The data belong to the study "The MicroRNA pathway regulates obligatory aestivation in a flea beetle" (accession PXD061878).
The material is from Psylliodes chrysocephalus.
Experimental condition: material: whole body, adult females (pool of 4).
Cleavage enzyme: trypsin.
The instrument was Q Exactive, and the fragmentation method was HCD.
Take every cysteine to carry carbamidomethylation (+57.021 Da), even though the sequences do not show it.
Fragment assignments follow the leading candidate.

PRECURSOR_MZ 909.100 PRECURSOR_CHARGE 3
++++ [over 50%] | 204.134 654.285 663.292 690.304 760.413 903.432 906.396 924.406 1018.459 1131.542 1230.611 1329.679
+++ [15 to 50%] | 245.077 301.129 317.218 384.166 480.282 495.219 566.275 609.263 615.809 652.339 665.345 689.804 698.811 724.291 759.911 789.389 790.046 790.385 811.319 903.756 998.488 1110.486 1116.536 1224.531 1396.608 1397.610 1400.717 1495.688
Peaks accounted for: y_2 204.134 | b_2 245.077 | int(WN) 301.129 | y_3 317.218 | y_4 480.282 | b_4 495.219 | y_10^2+ 566.275 | b_5 609.263 | y_11^2+ 615.809 | b_11-18^2+ 654.285 | b_11^2+ 663.292 | y_12^2+ 665.345 | b_12-18^2+ 689.804 | b_12-17^2+ 690.304 | b_12^2+ 698.811 | b_6 724.291 | y_7 789.389 | y_21^3+ 790.046 | y_21^3+ 13C 790.385 | b_7 811.319 | y_8 903.432 | b_8-18 906.396 | b_8 924.406 | y_9 1018.459 | b_9 1110.486 | y_10 1131.542 | b_10 1224.531 | y_11 1230.611 | y_12 1329.679 | b_12 1396.608 | b_12 13C 1397.610 | y_13 1400.717 | b_13 1495.688
Matches:
  DEIHNDSIWNTAVVIDNHGDYLGK: 0.99
Mods: none | From protein: Beta-ureidopropionase (PSYICH_LOCUS4799, A0A9P0G6J3) | Species: Psylliodes chrysocephalus | Neutral mass: 2724.278 Da | Stretches of unproven order: D1-E2, H18-D20, G23-K24